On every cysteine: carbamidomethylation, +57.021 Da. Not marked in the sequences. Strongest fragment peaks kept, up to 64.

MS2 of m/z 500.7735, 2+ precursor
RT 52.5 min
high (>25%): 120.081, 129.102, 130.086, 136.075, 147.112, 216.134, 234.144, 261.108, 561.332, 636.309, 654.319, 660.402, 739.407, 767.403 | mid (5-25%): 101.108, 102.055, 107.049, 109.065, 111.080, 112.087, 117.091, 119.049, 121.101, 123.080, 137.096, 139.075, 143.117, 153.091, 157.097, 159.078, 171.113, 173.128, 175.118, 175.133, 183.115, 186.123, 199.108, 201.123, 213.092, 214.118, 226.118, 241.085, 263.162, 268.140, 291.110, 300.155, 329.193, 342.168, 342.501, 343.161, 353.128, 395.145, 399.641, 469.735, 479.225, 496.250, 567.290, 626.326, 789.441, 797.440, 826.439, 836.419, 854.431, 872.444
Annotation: {"y1": 147.112, "y2": 234.144, "b2": 268.140, "b4": 496.250, "b5": 567.290, "b6": 654.319, "b7": 767.403, "b8": 854.431, "y1-H2O": 129.102, "y1-NH3": 130.086, "y2-H2O": 216.134, "b4-NH3": 479.225, "b6-H2O": 636.309, "b8-H2O": 836.419, "a6": 626.326, "a7": 739.407, "a8": 826.439, "internal-VEA": 300.155, "immonium K": 101.108, "immonium E": 102.055, "immonium R-NH3": 112.087}
Possible peptides:
1. [-17.0265]-QRVEASISK, high
Molecular formula: C42H73N13O15; Precursor error: -2.5 ppm; Bonds covered: 6 of 8; Neutral mass: 999.532 Da

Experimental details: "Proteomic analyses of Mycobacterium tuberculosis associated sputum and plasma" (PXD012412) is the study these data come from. Species listed for the study: Mycobacterium tuberculosis and Homo sapiens. The sample: material: blood plasma; extract: FASP tryptic digest. Protease used: trypsin. Precursors were fragmented using HCD; instrument: Q Exactive.